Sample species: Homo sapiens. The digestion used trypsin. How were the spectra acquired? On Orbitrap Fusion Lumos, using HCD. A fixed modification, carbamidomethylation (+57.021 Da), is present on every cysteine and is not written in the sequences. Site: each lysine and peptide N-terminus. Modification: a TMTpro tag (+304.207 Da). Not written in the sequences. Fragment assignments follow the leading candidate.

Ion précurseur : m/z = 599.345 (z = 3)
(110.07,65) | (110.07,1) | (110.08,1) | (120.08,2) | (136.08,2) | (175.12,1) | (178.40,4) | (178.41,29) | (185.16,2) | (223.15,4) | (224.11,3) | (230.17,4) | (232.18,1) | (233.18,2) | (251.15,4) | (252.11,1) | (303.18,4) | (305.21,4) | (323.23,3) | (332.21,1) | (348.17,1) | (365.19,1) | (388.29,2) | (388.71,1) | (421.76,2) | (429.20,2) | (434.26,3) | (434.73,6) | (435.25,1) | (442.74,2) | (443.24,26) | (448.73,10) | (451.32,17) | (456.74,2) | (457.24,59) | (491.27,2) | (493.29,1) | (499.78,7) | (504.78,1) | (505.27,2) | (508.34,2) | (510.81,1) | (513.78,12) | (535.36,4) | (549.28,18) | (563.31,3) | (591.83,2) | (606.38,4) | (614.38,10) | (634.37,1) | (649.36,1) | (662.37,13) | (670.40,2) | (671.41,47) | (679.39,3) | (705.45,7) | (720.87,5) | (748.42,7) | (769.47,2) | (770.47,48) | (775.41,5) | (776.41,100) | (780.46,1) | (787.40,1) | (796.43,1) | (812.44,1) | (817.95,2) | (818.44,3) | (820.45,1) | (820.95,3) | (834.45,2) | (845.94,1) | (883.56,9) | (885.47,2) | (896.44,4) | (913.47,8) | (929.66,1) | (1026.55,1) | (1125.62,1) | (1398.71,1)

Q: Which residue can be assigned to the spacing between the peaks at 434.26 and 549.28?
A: Observed difference: 115.02. Matching residue: aspartate (D). Residue mass: 115.03.

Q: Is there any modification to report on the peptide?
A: No, nothing to report.

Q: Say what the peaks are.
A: b4 at 776.41, imm. H at 110.07, b5(2+) at 457.24, y4 at 770.47, y3 at 671.41, b2 at 549.28, y1 at 451.32, b3 at 662.37, b6(2+) at 513.78, y2 at 614.38, b5-17(2+) at 448.73, y5 at 883.56, b5 at 913.47, a4 at 748.42, b5-17 at 896.44, whole tag at 305.21, int(HL-28) at 223.15, int(HL) at 251.15, b7(2+) at 563.31, b1 at 434.26, int(NH-28) at 224.11, a5 at 885.47, imm. Y at 136.08, b6-17(2+) at 505.27, b8(2+) at 591.83, y6(2+) at 510.81, b6 at 1026.55, int(LNH) at 365.19, b7 at 1125.62, a3 at 634.37, b6-18(2+) at 504.78, int(NH) at 252.11

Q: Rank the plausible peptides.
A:
1) EDLNHLVGYK (confidence 0.99)

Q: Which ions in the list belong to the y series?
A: y1, y2, y3, y4, y5 and y6.

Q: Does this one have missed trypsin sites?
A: None were missed.

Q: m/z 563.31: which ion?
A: Peak m/z 563.31 -> b7(2+): the first 7 residues (EDLNHLV), charge 2+.

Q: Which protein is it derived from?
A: Nucleotide triphosphate diphosphatase NUDT15 (NUDT15, Q9NV35), residues 151 to 160.